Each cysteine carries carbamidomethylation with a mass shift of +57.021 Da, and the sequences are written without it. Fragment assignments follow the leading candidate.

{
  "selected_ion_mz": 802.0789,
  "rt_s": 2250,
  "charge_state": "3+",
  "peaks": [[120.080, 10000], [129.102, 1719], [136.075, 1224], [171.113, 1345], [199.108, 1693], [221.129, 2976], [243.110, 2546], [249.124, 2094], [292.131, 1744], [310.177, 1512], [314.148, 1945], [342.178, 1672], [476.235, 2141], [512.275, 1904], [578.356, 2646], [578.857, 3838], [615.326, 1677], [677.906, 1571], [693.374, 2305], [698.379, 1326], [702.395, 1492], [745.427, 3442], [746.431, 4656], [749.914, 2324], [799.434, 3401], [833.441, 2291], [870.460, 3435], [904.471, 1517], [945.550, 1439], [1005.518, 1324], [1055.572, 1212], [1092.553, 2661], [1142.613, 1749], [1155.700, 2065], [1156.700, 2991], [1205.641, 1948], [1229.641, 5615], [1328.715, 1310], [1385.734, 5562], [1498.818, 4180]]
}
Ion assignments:
* 136.075 = imm Y
* 476.235 = b9-H2O++
* 702.395 = y6
* 833.441 = y7
* 904.471 = y8
* 1005.518 = y9
* 1092.553 = y10
* 1205.641 = y11
Leading candidate: QAEVLGYHAMVLSTAMQGDVKR
Posterior probability: 0.90
Chemical formula: C103H170N30O32S2
Calculated mass: 2403.2039 Da
Matched intensity: 14%
Bonds covered: 6 of 21
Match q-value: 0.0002
Neutral mass: 2403.215 Da

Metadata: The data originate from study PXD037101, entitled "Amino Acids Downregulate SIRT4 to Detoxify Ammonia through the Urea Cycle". The analysed material came from Mus musculus. Peptides were generated by digestion with trypsin. Acquired on Orbitrap Fusion Lumos with HCD.